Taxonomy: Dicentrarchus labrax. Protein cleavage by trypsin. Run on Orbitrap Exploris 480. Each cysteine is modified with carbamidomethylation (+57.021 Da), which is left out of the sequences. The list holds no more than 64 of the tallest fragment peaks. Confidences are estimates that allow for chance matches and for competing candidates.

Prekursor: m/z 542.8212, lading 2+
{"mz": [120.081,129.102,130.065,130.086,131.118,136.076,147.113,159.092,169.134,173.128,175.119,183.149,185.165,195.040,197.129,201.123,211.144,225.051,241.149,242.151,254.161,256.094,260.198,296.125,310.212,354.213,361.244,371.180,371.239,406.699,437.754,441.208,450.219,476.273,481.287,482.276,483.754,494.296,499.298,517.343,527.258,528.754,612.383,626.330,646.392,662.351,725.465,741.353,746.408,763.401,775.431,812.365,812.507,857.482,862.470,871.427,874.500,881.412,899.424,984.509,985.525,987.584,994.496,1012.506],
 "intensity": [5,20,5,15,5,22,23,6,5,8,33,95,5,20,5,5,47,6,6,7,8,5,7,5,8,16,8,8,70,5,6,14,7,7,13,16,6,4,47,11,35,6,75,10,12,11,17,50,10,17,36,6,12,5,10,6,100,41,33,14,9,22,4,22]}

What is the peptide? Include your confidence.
{"PIVEELRTK": "firm, 99%"}

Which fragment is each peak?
{"147.113": "y1", "517.343": "y4", "646.392": "y5", "775.431": "y6", "874.500": "y7", "437.754": "y7++", "987.584": "y8", "494.296": "y8++", "211.144": "b2", "310.212": "b3", "129.102": "y1-H2O", "130.086": "y1-NH3", "183.149": "a2", "371.239": "int. LRT"}